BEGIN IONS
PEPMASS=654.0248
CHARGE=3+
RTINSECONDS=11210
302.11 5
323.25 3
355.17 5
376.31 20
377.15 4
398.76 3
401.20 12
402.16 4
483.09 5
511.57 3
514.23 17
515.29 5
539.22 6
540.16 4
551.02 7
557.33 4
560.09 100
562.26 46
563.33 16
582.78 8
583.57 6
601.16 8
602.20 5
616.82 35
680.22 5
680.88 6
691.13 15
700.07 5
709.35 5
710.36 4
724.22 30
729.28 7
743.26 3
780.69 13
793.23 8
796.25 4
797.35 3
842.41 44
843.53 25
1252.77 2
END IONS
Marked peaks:
- y(1)+ +K[+229.1629], 376.31
- y(2)+ +W, 562.26
- y(3)+ +F, 709.35
- y(3)++, 355.17
- y(4)++ +S, 398.76
- y(8)++, 560.09
- y(9)++ +L, 616.82
- y(10)++ +Q, 680.88
- y(11)++ +S, 724.22
- y(12)++ +L, 780.69
- b(2)+ +[+42.0106]-MQ, 302.11
- b(3)+ +V, 401.20
- b(4)+ +L, 514.23
- b(5)+ +S, 601.16
- b(6)+ +Q, 729.28
- b(7)+ +L, 842.41
- b(11)++, 582.78
- b(13)++ +SF, 700.07
- b(13)-H2O++, 691.13
- y(1)+ M+1, 377.15
- b(3)+ M+1, 402.16
- b(4)+ M+1, 515.29
- y(2)+ M+1, 563.33
- b(7)+ M+1, 843.53
Call: [+42.0106]-MQVLSQLPGPASFWK[+229.1629]
Match confidence: 0.99
Mods: acetylation on the N-terminus and a TMT 6/10/11-plex tag on K15 | Theoretical neutral mass: 1959.0491 Da | Bond coverage: 10 of 14 | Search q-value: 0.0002 | Protein match: Aminoacyl-histidine dipeptidase (PAPYR_5756, A0ABQ8UM35) | Protein's organism: Paratrimastix pyriformis

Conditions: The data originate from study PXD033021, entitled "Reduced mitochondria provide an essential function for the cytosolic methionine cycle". Source species: Paratrimastix pyriformis. The enzyme used for digestion was trypsin. The measurements used Orbitrap Fusion as the mass spectrometer and CID for fragmentation. Fragments were measured at unit resolution, so match them within 0.5 m/z.